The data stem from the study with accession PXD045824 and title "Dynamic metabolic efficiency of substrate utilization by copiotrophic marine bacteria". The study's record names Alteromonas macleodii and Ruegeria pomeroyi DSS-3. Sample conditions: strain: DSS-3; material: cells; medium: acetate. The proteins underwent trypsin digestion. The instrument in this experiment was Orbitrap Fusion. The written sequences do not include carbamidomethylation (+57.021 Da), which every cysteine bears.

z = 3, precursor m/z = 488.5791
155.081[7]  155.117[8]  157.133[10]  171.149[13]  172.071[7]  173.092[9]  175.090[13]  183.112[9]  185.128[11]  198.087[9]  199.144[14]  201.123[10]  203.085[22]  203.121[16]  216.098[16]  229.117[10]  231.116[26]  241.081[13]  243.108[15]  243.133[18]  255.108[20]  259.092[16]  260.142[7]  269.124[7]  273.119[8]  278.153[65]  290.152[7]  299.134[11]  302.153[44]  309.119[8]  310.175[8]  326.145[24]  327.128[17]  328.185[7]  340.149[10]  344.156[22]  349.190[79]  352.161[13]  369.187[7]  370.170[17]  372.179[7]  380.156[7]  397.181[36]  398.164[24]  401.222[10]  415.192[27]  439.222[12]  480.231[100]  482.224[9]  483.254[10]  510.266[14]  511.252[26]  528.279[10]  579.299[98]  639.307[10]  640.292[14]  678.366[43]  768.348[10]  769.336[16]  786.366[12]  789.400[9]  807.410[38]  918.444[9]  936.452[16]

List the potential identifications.
AGNTALEEVVMAMK, 0.99

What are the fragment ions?
155.081	TA-H2O internal
157.133	AL-CO internal
171.149	VV-CO internal
172.071	GN internal
173.092	TA internal
175.090	MA-CO internal
185.128	AL internal
198.087	NT-H2O internal
199.144	VV internal
201.123	EV-CO internal
203.085	MA internal
203.121	VM-CO internal
216.098	NT internal
229.117	EV internal
231.116	VM internal
241.081	EE-H2O internal
243.108	b3
243.133	LE internal
255.108	GNT-H2O internal
259.092	EE internal
260.142	y2-H2O
273.119	GNT internal
278.153	y2
290.152	y5 2+
302.153	VMA internal
310.175	EVV-H2O internal
326.145	b4-H2O
327.128	b4-NH3
328.185	EVV internal
344.156	b4
349.190	y3
397.181	b5-H2O
398.164	b5-NH3
401.222	VVMA internal
415.192	b5
480.231	y4
510.266	b6-H2O
511.252	b6-NH3
528.279	b6
579.299	y5
639.307	b7-H2O
640.292	b7-NH3
678.366	y6
768.348	b8-H2O
769.336	b8-NH3
786.366	b8
789.400	y7-H2O
807.410	y7
918.444	y8-H2O
936.452	y8

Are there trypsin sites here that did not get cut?
There are none.